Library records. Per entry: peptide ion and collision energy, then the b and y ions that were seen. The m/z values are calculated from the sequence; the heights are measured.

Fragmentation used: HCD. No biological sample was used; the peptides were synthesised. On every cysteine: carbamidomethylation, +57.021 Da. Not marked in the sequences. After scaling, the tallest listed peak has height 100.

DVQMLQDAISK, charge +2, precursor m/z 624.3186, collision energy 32
[
[905.476, 100] (y8)
[343.161, 99] (b3)
[774.436, 97] (y7)
[215.103, 70] (b2)
[661.352, 62] (y6)
[234.145, 56] (y2)
[533.293, 46] (y5)
[1033.535, 37] (y9)
[147.113, 29] (y1)
[418.266, 28] (y4)
[474.202, 28] (b4)
[347.229, 20] (y3)
[1101.525, 7] (b10)
[387.721, 6] (y7(2+))
]

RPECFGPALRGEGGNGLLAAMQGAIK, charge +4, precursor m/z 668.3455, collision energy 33
[
[828.389, 100] (b16(2+))
[884.931, 68] (b17(2+))
[789.429, 46] (y8)
[718.392, 35] (y7)
[647.354, 22] (y6)
[902.513, 21] (y9)
[552.595, 17] (b16(3+))
[742.857, 11] (b14(2+))
[388.255, 11] (y4)
[516.314, 10] (y5)
[941.473, 9] (b18(2+))
[147.113, 6] (y1)
[799.878, 5] (b15(2+))
[260.197, 4] (y2)
[685.835, 4] (b12(2+))
[976.992, 4] (b19(2+))
[747.324, 4] (b6)
[1012.510, 3] (b20(2+))
[374.166, 3] (b6(2+))
[383.204, 3] (b3)
[592.803, 2] (b10(2+))
[254.161, 2] (b2)
[533.588, 2] (b15(3+))
[714.346, 2] (b13(2+))
[324.181, 2] (y6(2+))
[331.234, 2] (y3)
[543.234, 2] (b4)
[451.760, 2] (y9(2+))
[395.218, 2] (y8(2+))
[590.290, 1] (b17(3+))
[651.664, 1] (b19(3+))
[458.211, 1] (b8(2+))
[359.699, 1] (y7(2+))
[780.716, 1] (b23(3+))
[345.655, 1] (b5(2+))
[690.303, 1] (b5)
[422.692, 1] (b7(2+))
[627.984, 1] (b18(3+))
]

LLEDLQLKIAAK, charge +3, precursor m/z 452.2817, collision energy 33
[
[564.835, 100] (y10(2+))
[227.175, 97] (b2)
[147.113, 52] (y1)
[643.450, 37] (y6)
[621.377, 34] (y11(2+))
[442.800, 29] (y8(2+))
[771.509, 23] (y7)
[500.314, 23] (y9(2+))
[530.366, 21] (y5)
[218.150, 20] (y2)
[289.187, 19] (y3)
[999.620, 17] (y9)
[402.271, 15] (y4)
[884.593, 11] (y8)
]

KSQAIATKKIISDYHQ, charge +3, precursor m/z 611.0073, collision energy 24
[
[692.912, 100] (b13(2+))
[851.960, 97] (y15(2+))
[478.798, 77] (b9(2+))
[447.199, 67] (y3)
[842.973, 64] (b15(2+))
[147.076, 63] (y1)
[535.340, 62] (b10(2+))
[762.342, 48] (y6)
[591.882, 47] (b11(2+))
[875.426, 40] (y7)
[649.258, 37] (y5)
[502.264, 32] (y8(2+))
[652.354, 29] (y11(2+))
[828.494, 27] (b8)
[774.443, 21] (b14(2+))
[700.399, 17] (b7)
[284.135, 16] (y2)
[744.414, 15] (y13(2+))
[808.444, 15] (y14(2+))
[708.896, 11] (y12(2+))
[1003.521, 11] (y8)
[528.314, 7] (b5)
[216.134, 6] (b2)
[562.226, 6] (y4)
[616.835, 5] (y10(2+))
[635.398, 4] (b12(2+))
[566.311, 4] (y9(2+))
]

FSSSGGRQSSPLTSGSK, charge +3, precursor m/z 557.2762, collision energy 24
[
[718.360, 100] (y15(2+))
[761.876, 43] (y16(2+))
[235.108, 26] (b2)
[674.844, 19] (y14(2+))
[631.328, 17] (y13(2+))
[689.383, 10] (y7)
[345.195, 7] (y7(2+))
[479.246, 4] (y5)
[602.818, 4] (y12(2+))
[491.223, 3] (b10(2+))
[378.198, 2] (y4)
[147.113, 2] (y1)
[574.307, 2] (y11(2+))
[539.749, 2] (b11(2+))
[807.374, 2] (b8)
[291.166, 2] (y3)
[409.172, 2] (b4)
[596.291, 1] (b12(2+))
[496.256, 1] (y10(2+))
]

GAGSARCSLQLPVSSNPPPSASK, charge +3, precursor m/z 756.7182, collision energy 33
[
[683.372, 100] (y7)
[1101.547, 46] (b11)
[988.463, 38] (b10)
[586.320, 30] (y6)
[1167.600, 25] (y12)
[971.479, 22] (y10)
[860.404, 19] (b9)
[494.735, 18] (b10(2+))
[584.304, 11] (y12(2+))
[489.267, 10] (y5)
[551.277, 10] (b11(2+))
[884.447, 9] (y9)
[797.415, 9] (y8)
[342.190, 9] (y7(2+))
[430.706, 7] (b9(2+))
[599.803, 6] (b12(2+))
[1070.544, 6] (y21(2+))
[1070.548, 6] (y11)
[747.320, 5] (b8)
[234.145, 4] (y2)
[500.258, 4] (b6)
[640.846, 3] (y13(2+))
[147.113, 3] (y1)
[1297.668, 3] (b13)
[392.214, 3] (y4)
[129.066, 2] (b2)
[1585.775, 2] (b16)
[660.288, 2] (b7)
[374.164, 2] (b8(2+))
[305.182, 2] (y3)
[293.663, 2] (y6(2+))
[890.444, 2] (b18(2+))
[649.338, 1] (b13(2+))
[186.087, 1] (b3)
[692.854, 1] (b14(2+))
[1384.700, 1] (b14)
]

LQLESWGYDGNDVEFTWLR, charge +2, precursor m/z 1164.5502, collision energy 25
[
[1571.713, 100] (y13)
[1351.628, 71] (y11)
[1043.979, 57] (y17(2+))
[242.150, 52] (b2)
[1236.601, 44] (y10)
[722.398, 37] (y5)
[851.441, 37] (y6)
[474.282, 20] (y3)
[1757.792, 17] (y14)
[355.234, 15] (b3)
[175.119, 13] (y1)
[950.509, 11] (y7)
]

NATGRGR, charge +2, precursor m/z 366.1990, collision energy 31
[
[175.119, 100] (y1)
[309.178, 89] (y6(2+))
[186.087, 58] (b2)
[546.311, 49] (y5)
[232.140, 37] (y2)
[445.263, 33] (y4)
[273.659, 31] (y5(2+))
[617.348, 25] (y6)
[223.135, 24] (y4(2+))
[557.279, 22] (b6)
]

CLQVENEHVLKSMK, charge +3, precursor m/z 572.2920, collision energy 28
[
[721.377, 100] (y12(2+))
[657.348, 82] (y11(2+))
[274.122, 40] (b2)
[607.814, 35] (y10(2+))
[147.113, 24] (y1)
[402.181, 24] (b3)
[777.919, 18] (y13(2+))
[365.185, 10] (y3)
[501.249, 8] (b4)
[543.292, 8] (y9(2+))
[606.364, 8] (y5)
[493.280, 6] (y4)
[705.433, 4] (y6)
[278.153, 4] (y2)
[1085.577, 4] (y9)
[630.292, 4] (b5)
[1214.620, 4] (y10)
[421.749, 4] (y7(2+))
]

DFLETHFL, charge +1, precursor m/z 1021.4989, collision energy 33
[
[416.229, 100] (y3)
[263.103, 62] (b2)
[743.336, 49] (b6)
[376.187, 43] (b3)
[517.277, 36] (y4)
[890.404, 27] (b7)
[505.229, 25] (b4)
[606.277, 23] (b5)
[279.170, 18] (y2)
[646.320, 11] (y5)
[759.404, 7] (y6)
[906.472, 6] (y7)
]

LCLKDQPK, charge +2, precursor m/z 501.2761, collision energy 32
[
[444.734, 100] (y7(2+))
[728.430, 79] (y6)
[147.113, 74] (y1)
[274.122, 43] (b2)
[244.166, 40] (y2)
[615.346, 32] (y5)
[888.461, 27] (y7)
[487.251, 24] (y4)
[758.387, 19] (b6)
[630.328, 15] (b5)
]